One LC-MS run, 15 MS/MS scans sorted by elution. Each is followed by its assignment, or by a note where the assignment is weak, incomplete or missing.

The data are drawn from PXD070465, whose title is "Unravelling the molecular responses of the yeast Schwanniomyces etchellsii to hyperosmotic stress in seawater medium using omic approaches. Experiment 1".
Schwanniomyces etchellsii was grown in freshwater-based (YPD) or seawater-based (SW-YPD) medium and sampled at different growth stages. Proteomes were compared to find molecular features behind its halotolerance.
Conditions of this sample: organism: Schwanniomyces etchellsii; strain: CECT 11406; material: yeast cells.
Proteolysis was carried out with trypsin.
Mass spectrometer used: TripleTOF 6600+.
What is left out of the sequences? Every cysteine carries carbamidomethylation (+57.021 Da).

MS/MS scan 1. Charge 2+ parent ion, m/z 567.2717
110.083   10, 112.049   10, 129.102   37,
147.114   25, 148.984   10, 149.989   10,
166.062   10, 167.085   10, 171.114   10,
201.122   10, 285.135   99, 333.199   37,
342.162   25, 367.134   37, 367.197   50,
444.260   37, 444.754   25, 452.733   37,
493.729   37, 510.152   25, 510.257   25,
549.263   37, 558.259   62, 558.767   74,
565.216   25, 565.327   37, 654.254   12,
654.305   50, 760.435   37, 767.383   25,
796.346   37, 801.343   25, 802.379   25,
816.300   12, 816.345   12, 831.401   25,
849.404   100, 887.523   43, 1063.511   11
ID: FHGDSKEWK, 75%; else other, 25%
Identified fragments:
y_1	147.114
y_7	849.404
y_8²⁺	493.729
b_2	285.135
b_3	342.162
b_7	801.343
y_1-H2O	129.102
y_7-H2O	831.401
b_6-H2O	654.305
parent-H2O²⁺	558.259
parent-NH3²⁺	558.767

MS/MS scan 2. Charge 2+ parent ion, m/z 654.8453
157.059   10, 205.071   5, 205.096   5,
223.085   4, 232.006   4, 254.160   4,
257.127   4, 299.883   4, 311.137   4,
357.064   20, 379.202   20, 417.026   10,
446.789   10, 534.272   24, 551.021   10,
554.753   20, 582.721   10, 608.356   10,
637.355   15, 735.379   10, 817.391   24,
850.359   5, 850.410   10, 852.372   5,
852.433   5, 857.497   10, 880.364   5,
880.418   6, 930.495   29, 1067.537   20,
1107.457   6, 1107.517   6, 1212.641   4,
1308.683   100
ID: LQHINEDIAQK, 65%; else other, 35%
Identified fragments:
y_7	817.391
y_8	930.495
y_9	1067.537
y_9²⁺	534.272
b_3	379.202
b_6	735.379
b_7	850.410
parent	1308.683

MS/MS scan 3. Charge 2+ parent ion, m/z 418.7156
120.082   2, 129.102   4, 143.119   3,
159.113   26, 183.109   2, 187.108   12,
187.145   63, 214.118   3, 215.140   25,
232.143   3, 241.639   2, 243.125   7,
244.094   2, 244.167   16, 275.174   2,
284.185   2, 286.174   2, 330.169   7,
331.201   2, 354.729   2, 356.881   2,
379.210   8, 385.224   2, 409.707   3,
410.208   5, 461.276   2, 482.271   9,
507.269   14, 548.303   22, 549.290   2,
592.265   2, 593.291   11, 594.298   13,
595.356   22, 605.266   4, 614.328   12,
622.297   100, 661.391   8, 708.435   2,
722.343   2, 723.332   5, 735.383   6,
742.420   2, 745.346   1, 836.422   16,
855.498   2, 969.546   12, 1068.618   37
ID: TLDQFGR, 90%
Modified residues: none; Elemental formula: C36H57N11O12; Precursor mass error: -2.6 ppm; Backbone bonds with an ion: 5 of 6; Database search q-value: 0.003
Identified fragments:
y_2	232.143
y_3	379.210
y_4	507.269
y_5	622.297
y_6	735.383
b_2	215.140
b_3	330.169
y_5-NH3	605.266
a_2	187.145
parent-H2O²⁺	409.707
parent-NH3²⁺	410.208
int(DQ)	244.094
Imm-F	120.082

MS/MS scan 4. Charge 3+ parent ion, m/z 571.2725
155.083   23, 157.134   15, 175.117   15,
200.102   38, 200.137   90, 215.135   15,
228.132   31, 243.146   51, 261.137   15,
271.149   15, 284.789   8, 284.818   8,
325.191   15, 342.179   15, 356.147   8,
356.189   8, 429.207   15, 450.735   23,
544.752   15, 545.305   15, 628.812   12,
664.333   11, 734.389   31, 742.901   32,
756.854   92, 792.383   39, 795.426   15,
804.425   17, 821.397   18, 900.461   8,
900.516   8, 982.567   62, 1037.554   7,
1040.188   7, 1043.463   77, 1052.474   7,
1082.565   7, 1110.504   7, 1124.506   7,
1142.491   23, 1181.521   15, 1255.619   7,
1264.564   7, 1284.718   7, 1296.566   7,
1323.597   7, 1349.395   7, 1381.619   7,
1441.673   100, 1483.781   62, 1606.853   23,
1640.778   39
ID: AGAADAIVSNHWEEGGK, 85%; else other, 15%
Modified residues: none; Elemental formula: C73H110N22O26; Precursor mass error: -0.3 ppm; Backbone bonds with an ion: 6 of 16; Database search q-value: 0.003
Identified fragments:
y_9	1043.463
y_11	1255.619
y_13	1441.673
y_14²⁺	756.854
y_15²⁺	792.383
y_16	1640.778
b_3	200.102
y_3-H2O	243.146
y_10-H2O	1124.506

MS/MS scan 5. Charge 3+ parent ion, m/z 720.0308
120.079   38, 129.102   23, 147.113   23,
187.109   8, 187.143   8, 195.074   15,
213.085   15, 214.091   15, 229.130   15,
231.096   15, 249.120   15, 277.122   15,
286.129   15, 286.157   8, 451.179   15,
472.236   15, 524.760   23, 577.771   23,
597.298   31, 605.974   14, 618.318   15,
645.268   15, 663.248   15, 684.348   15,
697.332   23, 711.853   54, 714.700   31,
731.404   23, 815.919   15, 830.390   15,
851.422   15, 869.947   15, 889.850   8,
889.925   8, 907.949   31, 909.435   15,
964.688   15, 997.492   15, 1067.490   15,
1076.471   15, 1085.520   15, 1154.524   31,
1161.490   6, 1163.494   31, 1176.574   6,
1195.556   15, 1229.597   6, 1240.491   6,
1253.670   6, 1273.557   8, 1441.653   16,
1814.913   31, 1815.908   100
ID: ETLPSDGRENLQSIEDRAK, 85%; else other, 15%
Modified residues: none; Elemental formula: C88H148N28O35; Precursor mass error: +2.0 ppm; Backbone bonds with an ion: 6 of 18; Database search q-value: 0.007
Identified fragments:
y_1	147.113
y_5	618.318
y_6	731.404
y_14²⁺	815.919
y_16	1814.913
y_16²⁺	907.949
b_2	231.096
y_1-H2O	129.102
b_2-H2O	213.085
b_11-NH3	1195.556
b_18-H2O²⁺	997.492

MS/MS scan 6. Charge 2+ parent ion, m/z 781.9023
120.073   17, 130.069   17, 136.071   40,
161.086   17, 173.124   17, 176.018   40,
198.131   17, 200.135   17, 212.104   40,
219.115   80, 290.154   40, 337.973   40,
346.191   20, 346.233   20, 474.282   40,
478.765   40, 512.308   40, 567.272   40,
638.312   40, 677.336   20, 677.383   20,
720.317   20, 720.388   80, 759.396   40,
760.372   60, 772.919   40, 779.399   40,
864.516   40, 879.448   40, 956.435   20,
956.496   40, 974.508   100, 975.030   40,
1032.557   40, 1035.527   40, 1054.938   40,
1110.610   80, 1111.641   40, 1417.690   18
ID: FAAYGGVLSADHQVK, 25%; else other, 75%
Identified fragments:
y_11	1110.610
b_2	219.115
b_3	290.154
b_8	779.399

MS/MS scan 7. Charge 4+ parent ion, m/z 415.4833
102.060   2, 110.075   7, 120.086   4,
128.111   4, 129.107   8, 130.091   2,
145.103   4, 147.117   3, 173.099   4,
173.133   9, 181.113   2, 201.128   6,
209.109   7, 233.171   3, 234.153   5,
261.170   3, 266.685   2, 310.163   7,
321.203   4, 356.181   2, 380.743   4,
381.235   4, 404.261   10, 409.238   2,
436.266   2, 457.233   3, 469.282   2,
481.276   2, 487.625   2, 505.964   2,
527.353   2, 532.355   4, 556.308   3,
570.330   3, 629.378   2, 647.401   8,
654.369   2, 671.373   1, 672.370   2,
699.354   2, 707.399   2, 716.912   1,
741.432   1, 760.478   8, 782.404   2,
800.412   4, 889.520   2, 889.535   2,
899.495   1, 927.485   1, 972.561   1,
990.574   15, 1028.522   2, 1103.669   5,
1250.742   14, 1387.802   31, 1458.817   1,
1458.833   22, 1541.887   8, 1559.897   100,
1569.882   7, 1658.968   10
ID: DLLDKNTVEPVFLR, 35%; else other, 65%
Identified fragments:
b_4	457.233
b_6	699.354
b_7	800.412
b_8	899.495
b_9	1028.522
y_12-NH3²⁺	707.399
b_7-H2O	782.404
a_6	671.373

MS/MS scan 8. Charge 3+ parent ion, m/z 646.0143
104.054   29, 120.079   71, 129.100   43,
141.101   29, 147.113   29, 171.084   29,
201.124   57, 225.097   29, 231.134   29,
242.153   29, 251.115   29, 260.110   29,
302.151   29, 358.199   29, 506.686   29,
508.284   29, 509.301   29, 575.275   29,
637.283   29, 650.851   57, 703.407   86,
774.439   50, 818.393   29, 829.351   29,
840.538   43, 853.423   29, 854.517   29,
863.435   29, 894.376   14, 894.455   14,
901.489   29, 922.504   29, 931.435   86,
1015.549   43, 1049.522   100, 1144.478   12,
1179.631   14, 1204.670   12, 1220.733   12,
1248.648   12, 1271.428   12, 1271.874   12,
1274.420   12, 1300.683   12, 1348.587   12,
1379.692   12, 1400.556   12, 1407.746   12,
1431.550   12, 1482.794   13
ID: FNVKFPPANFAAEDKLK, 85%; else other, 15%
Modified residues: none; Elemental formula: C92H138N22O24; Precursor mass error: -2.3 ppm; Backbone bonds with an ion: 6 of 16; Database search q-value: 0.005
Identified fragments:
y_1	147.113
y_6	703.407
y_7	774.439
y_12	1300.683
y_12²⁺	650.851
b_8	901.489
b_9	1015.549
b_6-H2O²⁺	358.199
Imm-F	120.079

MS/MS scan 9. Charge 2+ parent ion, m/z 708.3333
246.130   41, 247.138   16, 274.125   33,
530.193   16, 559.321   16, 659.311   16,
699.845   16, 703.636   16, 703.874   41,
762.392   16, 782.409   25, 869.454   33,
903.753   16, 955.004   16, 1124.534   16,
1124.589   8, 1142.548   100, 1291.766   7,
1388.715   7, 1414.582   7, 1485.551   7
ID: SWGTDSPYALYR, 90%
Modified residues: none; Elemental formula: C65H90N16O20; Precursor mass error: +0.2 ppm; Backbone bonds with an ion: 3 of 11; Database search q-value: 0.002
Identified fragments:
y_6	782.409
y_7	869.454
y_10	1142.548
y_10-H2O	1124.534

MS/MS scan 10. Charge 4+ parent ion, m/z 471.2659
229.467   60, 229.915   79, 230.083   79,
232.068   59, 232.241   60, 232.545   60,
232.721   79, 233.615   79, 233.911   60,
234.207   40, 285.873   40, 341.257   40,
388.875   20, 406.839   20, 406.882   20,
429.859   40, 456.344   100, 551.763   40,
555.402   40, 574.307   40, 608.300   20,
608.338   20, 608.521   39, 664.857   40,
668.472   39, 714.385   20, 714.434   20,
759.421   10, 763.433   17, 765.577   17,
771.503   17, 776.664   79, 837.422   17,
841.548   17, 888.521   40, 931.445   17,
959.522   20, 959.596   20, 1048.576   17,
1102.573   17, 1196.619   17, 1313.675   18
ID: unidentified

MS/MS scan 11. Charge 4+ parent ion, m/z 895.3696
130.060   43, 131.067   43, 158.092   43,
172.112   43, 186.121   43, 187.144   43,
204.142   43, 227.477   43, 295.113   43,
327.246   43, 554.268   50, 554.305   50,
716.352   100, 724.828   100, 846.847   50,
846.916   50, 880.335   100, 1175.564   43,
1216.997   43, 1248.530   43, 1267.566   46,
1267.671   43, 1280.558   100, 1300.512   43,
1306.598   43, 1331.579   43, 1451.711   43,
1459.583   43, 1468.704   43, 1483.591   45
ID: none found

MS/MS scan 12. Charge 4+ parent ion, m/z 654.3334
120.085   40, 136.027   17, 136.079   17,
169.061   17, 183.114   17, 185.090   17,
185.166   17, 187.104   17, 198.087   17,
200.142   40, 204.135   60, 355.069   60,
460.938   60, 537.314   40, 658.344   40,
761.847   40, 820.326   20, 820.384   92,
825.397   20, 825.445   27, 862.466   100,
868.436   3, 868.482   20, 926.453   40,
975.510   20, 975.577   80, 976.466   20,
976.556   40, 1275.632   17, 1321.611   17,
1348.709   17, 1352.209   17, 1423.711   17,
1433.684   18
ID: KLFSTVGEIVEGEEGIHMPLEDGK, 60%; else other, 40%
Identified fragments:
y_2	204.135
y_6	658.344
y_8	926.453
y_15²⁺	820.384
b_8	862.466
y_14-H2O²⁺	761.847

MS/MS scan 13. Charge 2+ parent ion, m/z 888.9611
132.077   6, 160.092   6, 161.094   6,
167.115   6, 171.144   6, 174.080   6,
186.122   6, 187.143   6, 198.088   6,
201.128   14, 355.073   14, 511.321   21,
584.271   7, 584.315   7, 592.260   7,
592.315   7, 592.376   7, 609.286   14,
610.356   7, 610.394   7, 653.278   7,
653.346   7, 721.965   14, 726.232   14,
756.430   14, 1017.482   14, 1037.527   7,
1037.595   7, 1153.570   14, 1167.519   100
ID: GLNILVPPDDYFNATK, 60%; else other, 40%
Identified fragments:
y_10	1167.519
y_10²⁺	584.271
b_5	511.321
b_6	610.394
b_6-H2O	592.376

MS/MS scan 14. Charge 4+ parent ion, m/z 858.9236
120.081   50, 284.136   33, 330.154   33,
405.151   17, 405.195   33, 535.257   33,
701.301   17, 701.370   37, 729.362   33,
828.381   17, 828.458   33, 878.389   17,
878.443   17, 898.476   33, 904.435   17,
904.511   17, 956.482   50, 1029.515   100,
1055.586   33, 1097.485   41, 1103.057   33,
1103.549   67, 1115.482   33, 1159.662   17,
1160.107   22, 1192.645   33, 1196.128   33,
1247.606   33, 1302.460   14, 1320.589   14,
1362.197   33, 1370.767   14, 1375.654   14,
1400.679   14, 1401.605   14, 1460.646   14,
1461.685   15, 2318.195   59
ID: NSQFSFTTMAIFPWFNLAHHPYHGVNIQK, 60%; else other, 40%
Identified fragments:
y_10	1192.645
y_17²⁺	1029.515
y_18²⁺	1103.057
y_19	2318.195
b_10	1115.482
b_12	1375.654
b_10-H2O	1097.485
Imm-F	120.081

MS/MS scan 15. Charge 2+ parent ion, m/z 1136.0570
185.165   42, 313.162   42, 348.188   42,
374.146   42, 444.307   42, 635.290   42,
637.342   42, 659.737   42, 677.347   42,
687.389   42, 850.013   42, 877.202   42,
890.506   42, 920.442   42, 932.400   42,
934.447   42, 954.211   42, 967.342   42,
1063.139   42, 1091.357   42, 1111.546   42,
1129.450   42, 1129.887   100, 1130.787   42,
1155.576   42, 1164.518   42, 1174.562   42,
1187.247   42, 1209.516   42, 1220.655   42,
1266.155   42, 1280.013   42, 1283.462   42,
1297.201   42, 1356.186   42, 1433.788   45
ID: no reliable match